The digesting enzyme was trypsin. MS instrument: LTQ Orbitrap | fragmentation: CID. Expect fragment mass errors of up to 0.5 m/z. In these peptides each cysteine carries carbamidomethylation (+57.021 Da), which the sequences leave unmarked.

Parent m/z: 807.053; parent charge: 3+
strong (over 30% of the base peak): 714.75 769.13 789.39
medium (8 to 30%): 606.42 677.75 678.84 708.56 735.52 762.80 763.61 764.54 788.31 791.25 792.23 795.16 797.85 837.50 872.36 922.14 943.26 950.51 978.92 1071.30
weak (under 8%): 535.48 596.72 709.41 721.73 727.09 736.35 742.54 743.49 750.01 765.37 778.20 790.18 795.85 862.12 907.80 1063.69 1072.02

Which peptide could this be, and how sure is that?
DYPNSSLDRNGHLLCAAATSTR
ID confidence: high, 99%

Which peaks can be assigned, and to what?
ion	m/z
y21+++	769.13
y20+++	714.75
y20++	1071.30
b14++	792.23
y9	950.51
b13++	735.52
b12++	678.84
y14++	764.54
y8	837.50
b15++	872.36
b17++	943.26
y17++	922.14
y6	606.42
b18++	978.92
b16++	907.80
y5	535.48

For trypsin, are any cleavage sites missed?
Missed after R9; count 1.

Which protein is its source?
Inosine-5'-monophosphate dehydrogenase (P50098), residues 226 to 247.

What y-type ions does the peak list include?
y5, y6, y8, y9, y14, y17, y20 and y21.